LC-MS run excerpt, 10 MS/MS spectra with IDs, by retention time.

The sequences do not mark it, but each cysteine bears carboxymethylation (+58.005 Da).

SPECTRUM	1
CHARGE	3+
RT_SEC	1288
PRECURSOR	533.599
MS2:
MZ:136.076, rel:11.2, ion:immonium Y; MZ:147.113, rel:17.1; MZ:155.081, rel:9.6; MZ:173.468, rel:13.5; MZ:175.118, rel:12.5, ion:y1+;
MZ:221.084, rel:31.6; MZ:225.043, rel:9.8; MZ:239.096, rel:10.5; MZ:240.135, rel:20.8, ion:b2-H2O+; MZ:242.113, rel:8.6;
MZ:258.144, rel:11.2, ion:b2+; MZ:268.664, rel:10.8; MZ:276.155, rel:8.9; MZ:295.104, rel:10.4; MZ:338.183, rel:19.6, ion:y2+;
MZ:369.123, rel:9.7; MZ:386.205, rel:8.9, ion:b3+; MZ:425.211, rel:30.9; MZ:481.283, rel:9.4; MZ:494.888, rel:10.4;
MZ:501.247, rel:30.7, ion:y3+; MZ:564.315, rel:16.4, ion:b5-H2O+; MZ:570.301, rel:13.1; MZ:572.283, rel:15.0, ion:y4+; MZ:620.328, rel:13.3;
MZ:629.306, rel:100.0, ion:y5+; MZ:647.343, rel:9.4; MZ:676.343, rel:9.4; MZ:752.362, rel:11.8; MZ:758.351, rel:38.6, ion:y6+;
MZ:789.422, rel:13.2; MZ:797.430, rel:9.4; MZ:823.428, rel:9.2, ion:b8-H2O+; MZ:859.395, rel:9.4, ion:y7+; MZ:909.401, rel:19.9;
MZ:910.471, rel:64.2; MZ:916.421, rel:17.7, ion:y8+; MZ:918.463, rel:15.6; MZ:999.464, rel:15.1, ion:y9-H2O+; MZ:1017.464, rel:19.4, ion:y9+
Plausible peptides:
  EKQPVTGTEGAYYR (confident)
Mods: none | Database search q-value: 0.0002

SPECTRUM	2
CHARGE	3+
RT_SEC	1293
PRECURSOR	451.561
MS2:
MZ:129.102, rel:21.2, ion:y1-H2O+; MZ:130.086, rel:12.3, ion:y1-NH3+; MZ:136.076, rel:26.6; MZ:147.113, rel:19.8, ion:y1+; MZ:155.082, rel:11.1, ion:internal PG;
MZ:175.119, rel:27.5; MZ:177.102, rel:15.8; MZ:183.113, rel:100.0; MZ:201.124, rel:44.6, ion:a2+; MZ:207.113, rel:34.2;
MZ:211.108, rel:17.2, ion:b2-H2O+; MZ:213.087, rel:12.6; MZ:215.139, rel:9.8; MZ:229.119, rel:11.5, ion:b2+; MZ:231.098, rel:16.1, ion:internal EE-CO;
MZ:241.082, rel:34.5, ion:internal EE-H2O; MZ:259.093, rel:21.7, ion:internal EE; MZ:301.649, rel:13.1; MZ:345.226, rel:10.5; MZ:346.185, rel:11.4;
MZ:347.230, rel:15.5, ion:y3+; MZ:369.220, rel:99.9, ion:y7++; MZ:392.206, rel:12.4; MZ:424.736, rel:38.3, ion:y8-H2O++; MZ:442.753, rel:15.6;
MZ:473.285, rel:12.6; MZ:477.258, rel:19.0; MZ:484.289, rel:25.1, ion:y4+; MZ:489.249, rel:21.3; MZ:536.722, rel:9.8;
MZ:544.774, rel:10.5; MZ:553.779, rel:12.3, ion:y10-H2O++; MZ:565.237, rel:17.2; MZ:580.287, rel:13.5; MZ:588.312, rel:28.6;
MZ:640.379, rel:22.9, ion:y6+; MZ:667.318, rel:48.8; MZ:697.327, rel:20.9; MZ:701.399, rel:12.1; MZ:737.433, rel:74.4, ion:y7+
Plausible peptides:
  EVEEEPGVHSLK (confident)
Mods: none | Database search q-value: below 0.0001

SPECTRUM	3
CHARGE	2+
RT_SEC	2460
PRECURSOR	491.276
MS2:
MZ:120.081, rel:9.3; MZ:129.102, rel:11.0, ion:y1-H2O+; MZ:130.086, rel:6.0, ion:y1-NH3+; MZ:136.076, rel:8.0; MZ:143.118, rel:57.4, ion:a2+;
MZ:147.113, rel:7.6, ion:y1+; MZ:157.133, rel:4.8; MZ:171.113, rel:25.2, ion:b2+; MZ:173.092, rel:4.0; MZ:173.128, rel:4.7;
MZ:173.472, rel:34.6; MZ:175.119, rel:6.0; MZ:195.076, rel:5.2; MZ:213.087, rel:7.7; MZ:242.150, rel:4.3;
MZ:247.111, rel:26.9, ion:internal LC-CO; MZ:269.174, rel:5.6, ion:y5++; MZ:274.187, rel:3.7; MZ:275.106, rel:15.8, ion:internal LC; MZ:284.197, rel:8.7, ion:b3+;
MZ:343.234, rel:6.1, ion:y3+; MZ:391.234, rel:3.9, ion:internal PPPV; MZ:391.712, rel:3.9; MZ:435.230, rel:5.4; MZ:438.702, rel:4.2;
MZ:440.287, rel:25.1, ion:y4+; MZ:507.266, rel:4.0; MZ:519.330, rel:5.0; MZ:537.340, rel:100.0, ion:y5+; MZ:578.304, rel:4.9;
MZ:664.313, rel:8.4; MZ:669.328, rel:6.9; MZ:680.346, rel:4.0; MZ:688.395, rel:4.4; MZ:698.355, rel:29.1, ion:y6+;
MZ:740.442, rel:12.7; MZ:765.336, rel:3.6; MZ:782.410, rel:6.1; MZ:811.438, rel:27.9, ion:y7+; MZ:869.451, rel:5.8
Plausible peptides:
  AVLCPPPVK (confident)
Mods: only the fixed ones | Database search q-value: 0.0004

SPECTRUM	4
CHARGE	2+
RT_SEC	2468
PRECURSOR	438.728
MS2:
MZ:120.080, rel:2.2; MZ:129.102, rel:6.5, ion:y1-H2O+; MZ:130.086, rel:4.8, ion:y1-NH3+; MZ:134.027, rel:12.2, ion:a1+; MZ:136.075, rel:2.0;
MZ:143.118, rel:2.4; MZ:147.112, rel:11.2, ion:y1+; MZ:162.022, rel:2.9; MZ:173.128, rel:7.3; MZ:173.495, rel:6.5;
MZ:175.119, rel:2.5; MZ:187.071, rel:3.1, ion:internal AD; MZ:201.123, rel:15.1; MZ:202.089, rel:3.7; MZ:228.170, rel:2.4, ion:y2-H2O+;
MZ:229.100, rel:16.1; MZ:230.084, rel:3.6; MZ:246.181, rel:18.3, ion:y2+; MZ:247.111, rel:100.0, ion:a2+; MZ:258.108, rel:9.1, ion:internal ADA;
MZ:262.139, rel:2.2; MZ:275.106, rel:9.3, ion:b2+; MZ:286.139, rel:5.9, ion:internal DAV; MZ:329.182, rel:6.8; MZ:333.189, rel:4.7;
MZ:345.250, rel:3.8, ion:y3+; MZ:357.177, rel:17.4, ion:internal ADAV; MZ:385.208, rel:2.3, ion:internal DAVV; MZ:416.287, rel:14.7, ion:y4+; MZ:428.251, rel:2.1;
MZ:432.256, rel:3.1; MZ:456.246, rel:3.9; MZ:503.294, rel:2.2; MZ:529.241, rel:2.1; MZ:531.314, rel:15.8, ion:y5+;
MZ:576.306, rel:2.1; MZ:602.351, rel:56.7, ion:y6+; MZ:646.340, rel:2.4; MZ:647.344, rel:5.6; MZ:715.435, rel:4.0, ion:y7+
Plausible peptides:
  CLADAVVK (confident)
Mods: only the fixed ones | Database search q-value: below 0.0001

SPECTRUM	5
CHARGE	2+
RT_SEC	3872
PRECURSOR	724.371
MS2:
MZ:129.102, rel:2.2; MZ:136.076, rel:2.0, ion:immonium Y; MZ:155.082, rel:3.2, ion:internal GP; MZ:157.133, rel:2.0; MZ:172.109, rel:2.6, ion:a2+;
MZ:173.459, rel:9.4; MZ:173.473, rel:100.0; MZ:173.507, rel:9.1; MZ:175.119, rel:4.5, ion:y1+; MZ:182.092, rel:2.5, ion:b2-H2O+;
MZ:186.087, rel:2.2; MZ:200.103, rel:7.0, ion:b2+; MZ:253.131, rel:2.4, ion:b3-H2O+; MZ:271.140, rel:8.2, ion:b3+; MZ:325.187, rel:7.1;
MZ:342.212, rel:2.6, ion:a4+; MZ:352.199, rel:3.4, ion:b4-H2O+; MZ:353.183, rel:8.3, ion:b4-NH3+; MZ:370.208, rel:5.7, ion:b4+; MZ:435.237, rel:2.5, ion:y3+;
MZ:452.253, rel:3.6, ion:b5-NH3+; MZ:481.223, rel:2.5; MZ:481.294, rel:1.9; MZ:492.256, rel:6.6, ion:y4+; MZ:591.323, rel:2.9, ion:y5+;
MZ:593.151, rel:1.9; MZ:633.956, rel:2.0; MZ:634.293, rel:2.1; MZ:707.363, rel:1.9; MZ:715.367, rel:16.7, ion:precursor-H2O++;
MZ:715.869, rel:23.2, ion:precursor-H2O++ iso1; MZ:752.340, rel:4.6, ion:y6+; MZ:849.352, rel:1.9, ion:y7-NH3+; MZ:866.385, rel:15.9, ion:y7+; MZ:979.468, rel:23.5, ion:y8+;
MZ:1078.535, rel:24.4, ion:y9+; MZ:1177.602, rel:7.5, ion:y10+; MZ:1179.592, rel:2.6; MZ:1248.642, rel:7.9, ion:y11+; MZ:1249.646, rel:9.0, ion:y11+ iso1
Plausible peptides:
  QAAVVLNCVGPYR (confident)
Mods: only the fixed ones | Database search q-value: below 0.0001

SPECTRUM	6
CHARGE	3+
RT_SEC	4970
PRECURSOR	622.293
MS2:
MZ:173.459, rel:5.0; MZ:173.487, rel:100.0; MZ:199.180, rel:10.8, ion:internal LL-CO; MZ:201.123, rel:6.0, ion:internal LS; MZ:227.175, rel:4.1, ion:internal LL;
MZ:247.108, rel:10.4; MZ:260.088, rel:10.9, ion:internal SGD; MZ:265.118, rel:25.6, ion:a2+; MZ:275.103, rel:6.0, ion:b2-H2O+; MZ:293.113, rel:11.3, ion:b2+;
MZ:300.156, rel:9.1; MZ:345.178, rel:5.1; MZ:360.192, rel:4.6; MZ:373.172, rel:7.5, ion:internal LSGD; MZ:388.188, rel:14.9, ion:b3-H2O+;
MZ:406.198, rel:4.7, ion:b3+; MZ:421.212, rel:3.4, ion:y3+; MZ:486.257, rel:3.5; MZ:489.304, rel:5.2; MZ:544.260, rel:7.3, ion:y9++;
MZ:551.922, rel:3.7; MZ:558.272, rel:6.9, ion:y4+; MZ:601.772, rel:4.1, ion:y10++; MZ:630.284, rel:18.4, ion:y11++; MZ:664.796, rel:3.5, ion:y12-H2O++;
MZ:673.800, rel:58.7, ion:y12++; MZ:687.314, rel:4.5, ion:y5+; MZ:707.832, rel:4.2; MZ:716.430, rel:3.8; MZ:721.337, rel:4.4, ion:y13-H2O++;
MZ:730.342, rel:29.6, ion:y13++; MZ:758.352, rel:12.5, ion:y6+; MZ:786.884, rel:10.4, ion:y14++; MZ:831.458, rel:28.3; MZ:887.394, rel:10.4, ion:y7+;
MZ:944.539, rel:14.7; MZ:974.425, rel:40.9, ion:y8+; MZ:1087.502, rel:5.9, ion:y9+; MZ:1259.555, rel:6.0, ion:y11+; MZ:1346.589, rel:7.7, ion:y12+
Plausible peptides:
  EYLLSGDISEAEHCLK (confident)
Mods: only the fixed ones | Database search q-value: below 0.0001

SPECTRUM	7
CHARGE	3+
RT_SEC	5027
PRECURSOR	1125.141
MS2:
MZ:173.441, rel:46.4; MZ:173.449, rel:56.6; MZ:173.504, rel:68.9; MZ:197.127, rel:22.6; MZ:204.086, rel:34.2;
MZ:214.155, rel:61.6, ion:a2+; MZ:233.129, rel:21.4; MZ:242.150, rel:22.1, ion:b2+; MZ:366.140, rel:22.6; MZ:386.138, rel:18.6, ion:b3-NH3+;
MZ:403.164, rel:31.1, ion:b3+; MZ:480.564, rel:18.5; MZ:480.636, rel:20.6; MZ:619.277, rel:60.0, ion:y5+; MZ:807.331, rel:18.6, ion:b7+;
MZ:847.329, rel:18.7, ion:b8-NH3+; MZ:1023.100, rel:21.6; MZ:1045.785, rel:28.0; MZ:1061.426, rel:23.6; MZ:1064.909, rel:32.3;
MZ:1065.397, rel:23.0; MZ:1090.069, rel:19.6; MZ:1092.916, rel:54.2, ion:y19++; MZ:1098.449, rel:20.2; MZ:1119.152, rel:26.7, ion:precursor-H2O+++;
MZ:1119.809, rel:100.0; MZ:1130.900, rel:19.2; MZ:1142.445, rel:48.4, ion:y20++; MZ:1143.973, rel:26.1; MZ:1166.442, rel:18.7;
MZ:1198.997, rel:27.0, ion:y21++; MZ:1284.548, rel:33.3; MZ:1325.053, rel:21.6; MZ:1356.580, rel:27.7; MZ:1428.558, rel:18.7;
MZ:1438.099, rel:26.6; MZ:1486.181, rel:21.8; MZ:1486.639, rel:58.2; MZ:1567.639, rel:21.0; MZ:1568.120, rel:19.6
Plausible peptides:
  QICPYGSGIIVGPDDSAVDM(ox)DECKEPDVCK (probable)
Mods: oxidation on M20 | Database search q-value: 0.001

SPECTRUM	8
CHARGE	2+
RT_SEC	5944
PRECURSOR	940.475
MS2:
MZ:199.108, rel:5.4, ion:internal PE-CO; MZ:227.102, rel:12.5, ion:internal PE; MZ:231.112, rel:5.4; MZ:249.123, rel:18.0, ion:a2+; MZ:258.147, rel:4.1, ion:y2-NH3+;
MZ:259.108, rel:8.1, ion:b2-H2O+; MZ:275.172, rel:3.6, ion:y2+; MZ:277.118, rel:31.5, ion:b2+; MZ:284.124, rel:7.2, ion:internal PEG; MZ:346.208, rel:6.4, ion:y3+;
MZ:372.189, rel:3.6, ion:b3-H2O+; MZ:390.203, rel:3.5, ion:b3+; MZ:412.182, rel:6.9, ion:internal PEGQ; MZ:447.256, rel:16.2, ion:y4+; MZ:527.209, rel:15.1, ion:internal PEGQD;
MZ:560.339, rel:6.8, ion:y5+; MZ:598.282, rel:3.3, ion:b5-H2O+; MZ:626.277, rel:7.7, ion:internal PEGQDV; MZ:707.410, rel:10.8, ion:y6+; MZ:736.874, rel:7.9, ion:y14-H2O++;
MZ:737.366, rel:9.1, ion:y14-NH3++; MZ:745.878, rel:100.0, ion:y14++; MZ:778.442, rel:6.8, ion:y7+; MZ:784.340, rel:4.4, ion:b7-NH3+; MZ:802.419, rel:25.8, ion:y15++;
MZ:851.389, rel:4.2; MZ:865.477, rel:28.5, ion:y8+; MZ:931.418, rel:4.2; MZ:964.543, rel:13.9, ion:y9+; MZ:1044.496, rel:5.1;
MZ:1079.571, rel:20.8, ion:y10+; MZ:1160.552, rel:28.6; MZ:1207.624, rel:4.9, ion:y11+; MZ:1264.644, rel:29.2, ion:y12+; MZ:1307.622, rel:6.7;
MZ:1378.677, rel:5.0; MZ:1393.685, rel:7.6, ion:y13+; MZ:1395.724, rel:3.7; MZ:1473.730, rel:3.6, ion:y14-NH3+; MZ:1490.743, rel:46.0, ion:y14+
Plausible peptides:
  EFLPEGQDVSAFITAQK (confident)
Mods: none | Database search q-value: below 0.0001

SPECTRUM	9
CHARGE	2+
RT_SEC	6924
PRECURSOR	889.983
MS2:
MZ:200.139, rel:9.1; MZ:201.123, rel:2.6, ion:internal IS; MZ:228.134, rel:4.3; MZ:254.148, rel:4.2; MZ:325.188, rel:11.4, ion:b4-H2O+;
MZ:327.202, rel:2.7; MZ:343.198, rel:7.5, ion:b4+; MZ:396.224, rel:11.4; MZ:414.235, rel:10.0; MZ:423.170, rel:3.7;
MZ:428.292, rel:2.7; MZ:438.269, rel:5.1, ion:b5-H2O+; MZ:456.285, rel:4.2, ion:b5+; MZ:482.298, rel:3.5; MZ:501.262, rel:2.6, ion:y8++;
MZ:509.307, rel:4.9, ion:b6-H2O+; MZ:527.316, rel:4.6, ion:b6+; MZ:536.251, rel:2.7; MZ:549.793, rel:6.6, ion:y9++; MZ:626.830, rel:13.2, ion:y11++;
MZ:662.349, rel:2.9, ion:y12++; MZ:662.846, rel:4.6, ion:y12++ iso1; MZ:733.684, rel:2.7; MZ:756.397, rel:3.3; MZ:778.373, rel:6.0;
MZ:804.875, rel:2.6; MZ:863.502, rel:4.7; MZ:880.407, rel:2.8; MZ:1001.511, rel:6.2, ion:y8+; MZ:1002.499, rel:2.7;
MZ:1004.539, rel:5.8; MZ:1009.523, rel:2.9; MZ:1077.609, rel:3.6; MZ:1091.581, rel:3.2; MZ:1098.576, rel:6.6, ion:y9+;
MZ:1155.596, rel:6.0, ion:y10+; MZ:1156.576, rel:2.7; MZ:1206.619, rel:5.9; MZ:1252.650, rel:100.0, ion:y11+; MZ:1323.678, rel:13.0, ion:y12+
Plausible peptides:
  AAISLAPGPPPFGLEWR (probable)
Mods: none | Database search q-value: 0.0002

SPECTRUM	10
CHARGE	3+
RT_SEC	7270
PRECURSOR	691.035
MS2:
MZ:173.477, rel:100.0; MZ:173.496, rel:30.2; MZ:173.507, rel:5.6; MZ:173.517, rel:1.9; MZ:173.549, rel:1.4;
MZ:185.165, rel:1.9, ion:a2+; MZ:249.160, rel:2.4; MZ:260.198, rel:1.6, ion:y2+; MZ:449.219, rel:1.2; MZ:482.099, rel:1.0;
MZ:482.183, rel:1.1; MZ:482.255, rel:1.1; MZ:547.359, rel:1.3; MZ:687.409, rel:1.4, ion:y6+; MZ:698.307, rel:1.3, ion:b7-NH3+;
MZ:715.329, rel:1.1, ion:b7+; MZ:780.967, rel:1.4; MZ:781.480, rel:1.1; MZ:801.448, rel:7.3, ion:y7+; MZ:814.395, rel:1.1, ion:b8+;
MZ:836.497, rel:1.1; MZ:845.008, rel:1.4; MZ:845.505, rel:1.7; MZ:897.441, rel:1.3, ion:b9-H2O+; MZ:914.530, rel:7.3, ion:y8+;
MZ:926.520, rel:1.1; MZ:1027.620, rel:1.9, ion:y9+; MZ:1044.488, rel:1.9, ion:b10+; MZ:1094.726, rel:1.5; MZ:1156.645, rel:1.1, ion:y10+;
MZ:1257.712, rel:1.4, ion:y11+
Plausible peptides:
  IVDNSDAVTEILNNAELLK (probable)
Mods: none | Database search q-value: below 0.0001

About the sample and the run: Source species: Sus scrofa. Conditions of this sample: material: vocal fold; treatment: decellularized. Proteins were cut into peptides with trypsin. Recorded on Orbitrap Fusion.